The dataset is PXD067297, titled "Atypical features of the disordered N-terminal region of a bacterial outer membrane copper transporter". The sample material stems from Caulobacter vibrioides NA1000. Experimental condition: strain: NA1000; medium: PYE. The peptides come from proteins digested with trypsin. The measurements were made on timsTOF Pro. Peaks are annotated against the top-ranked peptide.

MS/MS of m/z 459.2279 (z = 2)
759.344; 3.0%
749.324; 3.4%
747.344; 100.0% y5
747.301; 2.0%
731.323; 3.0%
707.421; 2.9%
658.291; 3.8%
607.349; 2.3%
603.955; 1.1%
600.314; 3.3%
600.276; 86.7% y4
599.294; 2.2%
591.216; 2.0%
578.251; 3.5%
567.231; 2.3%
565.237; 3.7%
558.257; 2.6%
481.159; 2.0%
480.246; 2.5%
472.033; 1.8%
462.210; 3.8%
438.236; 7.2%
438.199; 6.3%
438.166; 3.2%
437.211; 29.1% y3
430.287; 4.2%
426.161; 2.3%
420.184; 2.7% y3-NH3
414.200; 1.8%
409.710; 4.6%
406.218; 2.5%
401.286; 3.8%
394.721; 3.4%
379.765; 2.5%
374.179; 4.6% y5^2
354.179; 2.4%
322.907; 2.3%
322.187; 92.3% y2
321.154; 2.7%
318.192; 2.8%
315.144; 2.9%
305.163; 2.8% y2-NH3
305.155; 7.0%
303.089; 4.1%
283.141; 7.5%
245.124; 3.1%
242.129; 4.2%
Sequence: GLFYDFR
ID confidence: confident
PTMs: none
Calculated monoisotopic mass: 916.4443 Da
Mass error: -3.3 ppm
Share of listed intensity explained: 71%
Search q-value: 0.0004
From protein: 3-isopropylmalate dehydratase small subunit (leuD, B8GY65)
Location: 41-47